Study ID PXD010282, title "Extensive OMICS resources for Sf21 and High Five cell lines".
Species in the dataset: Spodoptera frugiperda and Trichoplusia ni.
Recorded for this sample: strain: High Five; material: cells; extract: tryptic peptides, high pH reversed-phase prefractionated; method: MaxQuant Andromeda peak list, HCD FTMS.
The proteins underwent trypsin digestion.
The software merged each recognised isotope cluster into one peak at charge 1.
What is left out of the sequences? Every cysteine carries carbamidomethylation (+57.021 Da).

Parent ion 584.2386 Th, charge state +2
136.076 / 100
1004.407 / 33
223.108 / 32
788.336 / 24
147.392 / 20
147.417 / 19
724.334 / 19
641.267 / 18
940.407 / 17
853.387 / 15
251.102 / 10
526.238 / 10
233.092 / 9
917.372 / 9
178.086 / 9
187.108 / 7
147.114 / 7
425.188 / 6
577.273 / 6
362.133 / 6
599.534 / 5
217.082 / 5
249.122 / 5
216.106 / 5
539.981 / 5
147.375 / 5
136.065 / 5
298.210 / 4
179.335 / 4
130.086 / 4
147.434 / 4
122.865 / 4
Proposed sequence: YSEFDTMM[Oxidation]K
Confidence: 55%
Other contenders: YSEFDTM[Oxidation]MK (confidence 45%)
The fragments leave the site open.
Measured neutral mass: 1166.463 Da
Explained peaks for the first candidate: imm Y = 136.076, y8+ = 1004.407, a2+ = 223.108, y6+ = 788.336, y6-CH4SO+ = 724.334, y5+ = 641.267, y8-CH4SO+ = 940.407, b2+ = 251.102, y4+ = 526.238, b2-H2O+ = 233.092, y7+ = 917.372, y1+ = 147.114, y3+ = 425.188, b3-H2O+ = 362.133, internal-SE = 217.082, y1-NH3+ = 130.086